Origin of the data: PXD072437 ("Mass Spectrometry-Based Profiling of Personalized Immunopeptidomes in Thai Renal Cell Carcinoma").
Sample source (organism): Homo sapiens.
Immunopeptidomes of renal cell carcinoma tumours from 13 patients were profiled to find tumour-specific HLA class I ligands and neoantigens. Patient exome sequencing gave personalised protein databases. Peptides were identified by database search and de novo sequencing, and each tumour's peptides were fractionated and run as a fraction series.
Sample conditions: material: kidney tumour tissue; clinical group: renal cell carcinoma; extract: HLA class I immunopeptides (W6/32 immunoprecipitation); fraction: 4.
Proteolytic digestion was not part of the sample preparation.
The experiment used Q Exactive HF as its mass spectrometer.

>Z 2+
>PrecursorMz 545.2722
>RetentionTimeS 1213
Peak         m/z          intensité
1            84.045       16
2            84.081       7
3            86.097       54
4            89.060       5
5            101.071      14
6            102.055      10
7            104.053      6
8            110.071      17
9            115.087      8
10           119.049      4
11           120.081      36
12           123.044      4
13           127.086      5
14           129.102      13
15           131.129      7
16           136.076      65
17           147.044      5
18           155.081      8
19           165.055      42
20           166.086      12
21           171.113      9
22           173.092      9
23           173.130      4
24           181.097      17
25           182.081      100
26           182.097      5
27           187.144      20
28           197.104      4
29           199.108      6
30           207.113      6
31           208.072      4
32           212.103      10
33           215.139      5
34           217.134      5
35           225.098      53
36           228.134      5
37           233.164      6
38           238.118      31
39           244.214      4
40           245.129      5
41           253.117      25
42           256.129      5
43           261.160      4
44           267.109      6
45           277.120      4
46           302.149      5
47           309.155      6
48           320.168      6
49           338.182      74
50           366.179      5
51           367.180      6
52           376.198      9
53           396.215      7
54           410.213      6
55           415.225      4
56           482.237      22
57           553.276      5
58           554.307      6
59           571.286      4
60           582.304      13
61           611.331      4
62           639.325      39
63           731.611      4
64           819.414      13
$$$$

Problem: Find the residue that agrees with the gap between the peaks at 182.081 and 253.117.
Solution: Measured gap 71.036 versus residue mass 71.037: a match to alanine (A).

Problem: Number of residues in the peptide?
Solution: Its length is 10 residues.

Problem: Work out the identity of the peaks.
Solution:
- 182.081: y1 +Y
- 253.117: y2 +A
- 225.098: b2 +SH
- 338.182: b3 +L
- 582.304: b5 +PF
- 639.325: b6 +G
- 320.168: b6(2+)
- 819.414: b8-H2O
- 410.213: b8-H2O(2+)
- 197.104: a2
- 554.307: a5
- 611.331: a6
- 127.086: int GP-CO
- 155.081: int GP
- 171.113: int PT-CO
- 173.092: int TA
- 181.097: int PT-H2O
- 199.108: int PT
- 217.134: int PF-CO
- 238.118: int GPT-H2O
- 245.129: int PF
- 256.129: int GPT
- 302.149: int PFG
- 571.286: int PFGPTA
- 86.097: imm(L/I)
- 110.071: imm(H)
- 120.081: imm(F)
- 136.076: imm(Y)

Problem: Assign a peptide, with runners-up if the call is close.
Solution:
- SHLPFGPTAY [confident, 99%]

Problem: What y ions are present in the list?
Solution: y1 and y2.